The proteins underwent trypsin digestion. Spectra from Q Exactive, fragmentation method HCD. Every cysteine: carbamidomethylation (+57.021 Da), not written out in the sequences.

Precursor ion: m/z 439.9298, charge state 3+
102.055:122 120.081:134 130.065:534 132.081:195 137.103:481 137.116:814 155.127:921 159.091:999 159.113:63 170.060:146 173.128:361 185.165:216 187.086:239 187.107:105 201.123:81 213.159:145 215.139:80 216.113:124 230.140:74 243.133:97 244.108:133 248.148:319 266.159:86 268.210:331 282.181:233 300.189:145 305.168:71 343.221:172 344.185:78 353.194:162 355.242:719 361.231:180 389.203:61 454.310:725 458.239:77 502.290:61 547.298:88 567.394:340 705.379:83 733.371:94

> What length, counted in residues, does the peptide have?
11 residues in total.

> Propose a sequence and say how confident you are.
EK(+8.01)LEGWLVSIK(+8.01) [almost certain, 99%]

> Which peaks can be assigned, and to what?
[(102.055, "a1"), (137.116, "y1-H2O"), (155.127, "y1"), (159.091, "imm(W)"), (159.113, "int. VS-CO"), (173.128, "int. SI-CO"), (185.165, "int. LV-CO"), (187.107, "int. VS"), (201.123, "int. SI"), (213.159, "int. LV"), (215.139, "int. LE-CO"), (216.113, "int. GW-CO"), (243.133, "int. LE"), (244.108, "int. GW"), (248.148, "b2-H2O"), (266.159, "b2"), (268.210, "y2"), (282.181, "int. LVS-H2O"), (300.189, "int. LVS"), (355.242, "y3"), (361.231, "b3-H2O"), (454.310, "y4"), (547.298, "b5-H2O"), (567.394, "y5"), (733.371, "b6-H2O")]

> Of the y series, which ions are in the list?
y1, y2, y3, y4 and y5.

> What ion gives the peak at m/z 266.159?
m/z 266.159 is labelled b2, which refers to the first 2 residues (EK), charge 1+.

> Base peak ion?
The peak at m/z 159.091 is imm(W): the immonium ion of tryptophan.